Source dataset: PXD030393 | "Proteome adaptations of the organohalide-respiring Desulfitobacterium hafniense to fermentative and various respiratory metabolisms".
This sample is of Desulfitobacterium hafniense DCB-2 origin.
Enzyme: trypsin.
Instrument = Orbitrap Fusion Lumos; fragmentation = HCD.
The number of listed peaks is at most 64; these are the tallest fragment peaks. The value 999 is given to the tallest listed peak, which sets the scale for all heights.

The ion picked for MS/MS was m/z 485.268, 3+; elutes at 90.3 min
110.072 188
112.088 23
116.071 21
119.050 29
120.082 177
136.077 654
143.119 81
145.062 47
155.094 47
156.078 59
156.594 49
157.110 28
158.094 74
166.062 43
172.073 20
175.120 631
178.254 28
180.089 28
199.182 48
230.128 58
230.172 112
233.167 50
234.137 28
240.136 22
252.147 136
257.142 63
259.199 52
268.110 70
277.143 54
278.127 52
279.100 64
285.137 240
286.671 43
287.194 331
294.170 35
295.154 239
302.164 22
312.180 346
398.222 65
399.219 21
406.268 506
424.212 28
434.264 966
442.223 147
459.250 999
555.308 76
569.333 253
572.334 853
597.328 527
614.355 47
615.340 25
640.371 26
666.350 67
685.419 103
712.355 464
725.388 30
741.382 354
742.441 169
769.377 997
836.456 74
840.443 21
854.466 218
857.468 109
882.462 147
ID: (+229.16)-GFYDGIIFHR [99%]
Molecular formula: C67[13C]4H101N16[15N]O16
Bond coverage: 9 of 9
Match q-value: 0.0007
Taxon: Desulfitobacterium hafniense
Ions assigned: 110.072 = imm H | 112.088 = imm R-NH3 | 120.082 = imm F | 136.077 = imm Y | 156.594 = y2^2 | 157.110 = y1-H2O | 158.094 = y1-NH3 | 175.120 = y1 | 230.128 = y3^2 | 230.172 = cleaved tag | 257.142 = int FH-CO | 259.199 = a1 | 279.100 = int YD | 285.137 = int FH | 286.671 = y4^2 | 287.194 = b1 | 294.170 = y2-H2O | 295.154 = y2-NH3 | 312.180 = y2 | 398.222 = int IFH | 406.268 = a2 | 434.264 = b2 | 442.223 = y3-NH3 | 459.250 = y3 | 555.308 = y4-NH3 | 569.333 = a3 | 572.334 = y4 | 597.328 = b3 | 685.419 = y5 | 712.355 = b4 | 741.382 = a5 | 742.441 = y6 | 769.377 = b5 | 840.443 = y7-NH3 | 854.466 = a6 | 857.468 = y7 | 882.462 = b6